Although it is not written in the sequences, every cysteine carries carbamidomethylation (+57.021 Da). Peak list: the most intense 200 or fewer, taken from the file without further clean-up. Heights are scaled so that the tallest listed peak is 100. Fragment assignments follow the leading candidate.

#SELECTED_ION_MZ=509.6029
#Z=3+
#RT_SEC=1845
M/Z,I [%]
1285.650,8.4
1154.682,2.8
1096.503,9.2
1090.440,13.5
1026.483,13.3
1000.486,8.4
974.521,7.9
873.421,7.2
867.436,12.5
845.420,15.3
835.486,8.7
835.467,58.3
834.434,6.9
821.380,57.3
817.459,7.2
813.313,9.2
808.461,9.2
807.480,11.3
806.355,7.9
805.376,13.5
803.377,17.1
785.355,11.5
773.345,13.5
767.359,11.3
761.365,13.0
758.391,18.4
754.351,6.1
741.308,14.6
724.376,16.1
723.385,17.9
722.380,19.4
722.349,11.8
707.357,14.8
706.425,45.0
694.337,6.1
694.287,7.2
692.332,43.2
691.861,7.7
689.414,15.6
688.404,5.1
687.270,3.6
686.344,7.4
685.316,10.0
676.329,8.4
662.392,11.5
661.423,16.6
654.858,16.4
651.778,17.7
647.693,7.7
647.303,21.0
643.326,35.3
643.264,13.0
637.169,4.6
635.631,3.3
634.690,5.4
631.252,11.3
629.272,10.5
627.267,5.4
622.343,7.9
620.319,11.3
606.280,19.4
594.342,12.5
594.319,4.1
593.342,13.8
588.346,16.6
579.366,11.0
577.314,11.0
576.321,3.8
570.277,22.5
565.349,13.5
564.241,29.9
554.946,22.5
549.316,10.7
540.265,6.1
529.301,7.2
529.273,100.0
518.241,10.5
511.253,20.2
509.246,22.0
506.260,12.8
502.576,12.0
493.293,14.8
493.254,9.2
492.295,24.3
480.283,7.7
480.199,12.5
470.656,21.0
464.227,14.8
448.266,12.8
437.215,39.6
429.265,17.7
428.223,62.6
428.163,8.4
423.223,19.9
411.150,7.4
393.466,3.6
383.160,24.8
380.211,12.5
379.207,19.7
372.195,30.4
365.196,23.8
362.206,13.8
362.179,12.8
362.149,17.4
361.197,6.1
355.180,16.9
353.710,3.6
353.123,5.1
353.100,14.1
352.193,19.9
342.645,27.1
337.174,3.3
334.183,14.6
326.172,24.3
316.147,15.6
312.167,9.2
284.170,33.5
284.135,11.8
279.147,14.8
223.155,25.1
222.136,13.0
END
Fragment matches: 284.17 -> y2, 353.71 -> b6++, 361.20 -> b3-H2O, 362.18 -> b3-NH3, 379.21 -> b3, 428.22 -> y4, 492.30 -> b4, 511.25 -> y5-H2O, 529.27 -> y5, 576.32 -> b5-NH3, 593.34 -> b5, 643.33 -> y11++, 688.40 -> b6-H2O, 692.33 -> y6, 706.43 -> b6, 707.36 -> y12++, 803.38 -> y7-H2O, 817.46 -> b7-H2O, 821.38 -> y7, 835.47 -> b7, 1285.65 -> y11
Likeliest peptide: LQHITLEYTGSHK (confidence 0.99)
Calculated monoisotopic mass: 1525.7889 Da; Mass error: -1.3 ppm; Matched intensity: 31%; Backbone bonds with an ion: 10 of 12; Protein's organism: Flavobacterium johnsoniae; Precursor neutral mass: 1525.787 Da; Stretches of unproven order: G10-S11, H12-K13

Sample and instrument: The sample material stems from Flavobacterium johnsoniae. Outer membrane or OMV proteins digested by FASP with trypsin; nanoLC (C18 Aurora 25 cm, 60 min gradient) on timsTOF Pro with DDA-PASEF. Experimental condition: medium: CYE medium. The proteins were cleaved with trypsin. Data acquired on timsTOF Pro.